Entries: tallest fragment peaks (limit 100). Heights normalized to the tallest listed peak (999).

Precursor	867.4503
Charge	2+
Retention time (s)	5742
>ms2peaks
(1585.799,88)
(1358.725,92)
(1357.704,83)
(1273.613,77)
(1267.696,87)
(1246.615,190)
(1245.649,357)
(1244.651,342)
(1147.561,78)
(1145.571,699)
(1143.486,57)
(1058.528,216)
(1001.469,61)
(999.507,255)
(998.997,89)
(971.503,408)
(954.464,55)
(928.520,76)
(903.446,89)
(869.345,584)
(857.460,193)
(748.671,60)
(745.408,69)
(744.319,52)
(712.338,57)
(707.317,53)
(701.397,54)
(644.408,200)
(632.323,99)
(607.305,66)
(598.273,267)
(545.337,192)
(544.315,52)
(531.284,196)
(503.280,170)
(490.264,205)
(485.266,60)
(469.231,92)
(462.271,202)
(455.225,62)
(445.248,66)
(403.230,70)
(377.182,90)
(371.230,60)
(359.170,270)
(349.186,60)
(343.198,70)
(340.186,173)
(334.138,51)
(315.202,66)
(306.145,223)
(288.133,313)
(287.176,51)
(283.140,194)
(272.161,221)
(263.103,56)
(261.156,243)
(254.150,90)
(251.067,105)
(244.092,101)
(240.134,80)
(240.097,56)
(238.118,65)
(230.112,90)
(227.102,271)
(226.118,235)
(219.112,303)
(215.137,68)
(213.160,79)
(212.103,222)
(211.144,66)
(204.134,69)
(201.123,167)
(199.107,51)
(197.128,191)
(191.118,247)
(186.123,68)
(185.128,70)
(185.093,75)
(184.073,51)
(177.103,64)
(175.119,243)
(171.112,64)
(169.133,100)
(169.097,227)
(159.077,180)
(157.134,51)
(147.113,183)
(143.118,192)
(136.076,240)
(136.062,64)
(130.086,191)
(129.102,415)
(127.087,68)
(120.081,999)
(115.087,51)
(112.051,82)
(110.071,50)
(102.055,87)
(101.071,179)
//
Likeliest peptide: FASALVSSPELEEINK (99%)
Mods: none | Molecular formula: C77H124N18O27 | Precursor error: -1.3 ppm | Backbone bonds with an ion: 12 of 15 | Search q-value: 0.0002 | From protein: Dehydrogenase/reductase SDR family member 4 (D9Q98_001793, A0A9D4Z022) | Protein's organism: Chlorella vulgaris | Neutral mass: 1732.886 Da | Order not shown by the fragments: F1-A2, P9-E10, E13-I14
Labelled peaks: 147.113: y_1; 261.156: y_2; 503.280: y_4; 632.323: y_5; 745.408: y_6; 971.503: y_8; 1058.528: y_9; 1145.571: y_10; 1244.651: y_11; 1357.704: y_12; 219.112: b_2; 306.145: b_3; 377.182: b_4; 490.264: b_5; 129.102: y_1-H2O; 130.086: y_1-NH3; 485.266: y_4-H2O; 954.464: y_8-NH3; 288.133: b_3-H2O; 359.170: b_4-H2O; 191.118: a_2; 349.186: a_4; 462.271: a_5; 212.103: internal-ASA-H2O; 230.112: internal-ASA; 254.150: internal-SAL-H2O; 272.161: internal-SAL; 340.186: internal-PEL; 343.198: internal-ASAL; 371.230: internal-SALV; 469.231: internal-PELE; 598.273: internal-PELEE; 102.055: imm E; 120.081: imm F; 1245.649: y_11 isotope

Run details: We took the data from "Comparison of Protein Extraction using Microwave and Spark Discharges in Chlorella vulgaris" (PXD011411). The sample under study is from Chlorella vulgaris. Sample details: material: whole cells; treatment: spark discharge; extract: pellet; time: directly processed. Peptides were generated by digestion with trypsin. The spectra come from Q Exactive, and fragmentation was by HCD.